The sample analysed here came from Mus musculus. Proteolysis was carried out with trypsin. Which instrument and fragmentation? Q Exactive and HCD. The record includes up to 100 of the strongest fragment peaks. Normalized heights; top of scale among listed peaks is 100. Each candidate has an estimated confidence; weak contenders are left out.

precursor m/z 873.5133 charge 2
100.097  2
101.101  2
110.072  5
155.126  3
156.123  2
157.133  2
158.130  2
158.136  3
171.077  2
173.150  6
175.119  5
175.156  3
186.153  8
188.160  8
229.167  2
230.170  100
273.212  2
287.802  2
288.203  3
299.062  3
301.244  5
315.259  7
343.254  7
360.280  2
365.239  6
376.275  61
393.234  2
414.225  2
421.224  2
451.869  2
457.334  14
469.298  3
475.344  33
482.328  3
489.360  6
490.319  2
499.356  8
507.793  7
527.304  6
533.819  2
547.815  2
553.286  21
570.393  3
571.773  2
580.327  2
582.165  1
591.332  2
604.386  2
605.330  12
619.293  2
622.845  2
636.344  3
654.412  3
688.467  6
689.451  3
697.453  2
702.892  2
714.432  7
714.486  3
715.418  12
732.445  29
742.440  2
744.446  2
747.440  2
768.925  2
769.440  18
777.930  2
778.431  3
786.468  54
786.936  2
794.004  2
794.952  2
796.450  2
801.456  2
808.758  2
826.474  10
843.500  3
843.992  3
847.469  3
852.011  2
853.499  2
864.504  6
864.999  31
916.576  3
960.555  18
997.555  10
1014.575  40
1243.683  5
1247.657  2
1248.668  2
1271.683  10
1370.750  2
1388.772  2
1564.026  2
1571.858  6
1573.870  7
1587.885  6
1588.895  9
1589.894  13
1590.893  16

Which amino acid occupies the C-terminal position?
K, that is, lysine.

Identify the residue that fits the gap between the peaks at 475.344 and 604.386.
Gap: 129.042 | Match: glutamate (E) | Residue mass: 129.043

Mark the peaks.
230.17 = intact tag | 315.26 = a1 | 343.25 = b1 | 376.28 = y1 | 457.33 = y2-H2O | 475.34 = y2 | 482.33 = b2-NH3 | 499.36 = b2 | 507.79 = b7++ | 570.39 = b3 | 604.39 = y3 | 636.34 = b9++ | 654.41 = b4-NH3 | 714.43 = y4-H2O | 715.42 = y4-NH3 | 732.45 = y4 | 769.44 = b5-NH3 | 786.47 = b5 | 847.47 = y5 | 864.50 = precursor-H2O++ | 865.00 = precursor-NH3++ | 960.56 = y6 | 997.56 = b7-NH3 | 1014.58 = b7 | 1243.68 = a9 | 1247.66 = y9 | 1248.67 = y9 isotope | 1271.68 = b9 | 1370.75 = b10

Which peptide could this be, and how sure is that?
- (tmt)-LRATDLDQEVK(tmt), 0.99

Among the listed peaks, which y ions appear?
y1, y2, y3, y4, y5, y6 and y9.

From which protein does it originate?
Cullin-associated NEDD8-dissociated protein 2 (Cand2, Q6ZQ73), residues 577 to 587.

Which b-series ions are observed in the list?
b1, b2, b3, b5, b7, b9 and b10.